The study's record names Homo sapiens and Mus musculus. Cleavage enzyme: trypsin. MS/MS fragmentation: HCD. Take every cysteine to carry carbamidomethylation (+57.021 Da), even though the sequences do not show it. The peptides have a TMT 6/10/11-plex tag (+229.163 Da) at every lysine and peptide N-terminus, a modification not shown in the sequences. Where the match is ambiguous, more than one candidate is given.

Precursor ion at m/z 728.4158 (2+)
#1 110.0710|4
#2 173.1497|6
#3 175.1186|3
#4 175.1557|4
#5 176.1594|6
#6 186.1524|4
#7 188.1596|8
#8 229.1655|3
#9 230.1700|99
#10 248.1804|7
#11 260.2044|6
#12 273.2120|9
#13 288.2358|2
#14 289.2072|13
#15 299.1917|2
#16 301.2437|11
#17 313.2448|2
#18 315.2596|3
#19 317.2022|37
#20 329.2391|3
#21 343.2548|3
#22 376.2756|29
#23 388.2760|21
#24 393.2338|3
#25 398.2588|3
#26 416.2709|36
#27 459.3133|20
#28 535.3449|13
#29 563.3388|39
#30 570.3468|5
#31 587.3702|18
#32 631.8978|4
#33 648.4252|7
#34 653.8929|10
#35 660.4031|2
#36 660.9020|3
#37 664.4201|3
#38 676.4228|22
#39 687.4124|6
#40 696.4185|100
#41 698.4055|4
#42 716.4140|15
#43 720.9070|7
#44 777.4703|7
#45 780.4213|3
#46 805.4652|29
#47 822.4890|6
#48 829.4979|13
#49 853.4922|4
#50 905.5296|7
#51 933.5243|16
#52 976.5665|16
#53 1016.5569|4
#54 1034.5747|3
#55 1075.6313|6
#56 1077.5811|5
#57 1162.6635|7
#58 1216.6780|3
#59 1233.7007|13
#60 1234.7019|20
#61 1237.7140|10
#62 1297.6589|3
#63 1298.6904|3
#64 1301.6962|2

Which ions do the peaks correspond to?
ion	m/z
y1	376.28
b1	317.20
b2	416.27
b3	563.34
b4	676.42
b5	805.47
b6	933.52
y2-CH4SO	459.31
y3-CH4SO	587.37
y4-CH4SO	716.41
y5-CH4SO	829.50
y6-CH4SO	976.57
y7-CH4SO	1075.63
b2-H2O	398.26
b7-CH4SO	1016.56
a1	289.21
a2	388.28
a3	535.34
a4	648.43
a5	777.47
a6	905.53
prec-CH4SO^2+	696.42
intact tag	230.17

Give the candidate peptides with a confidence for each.
SVFLEQM(+15.99)K, probability 0.99

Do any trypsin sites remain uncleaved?
No, none.

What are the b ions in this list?
b1, b2, b3, b4, b5 and b6.

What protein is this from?
eIF5-mimic protein 2 (BZW1, Q7L1Q6, Homo sapiens), residues 391 to 398; it is shared, with other genes numbering 1.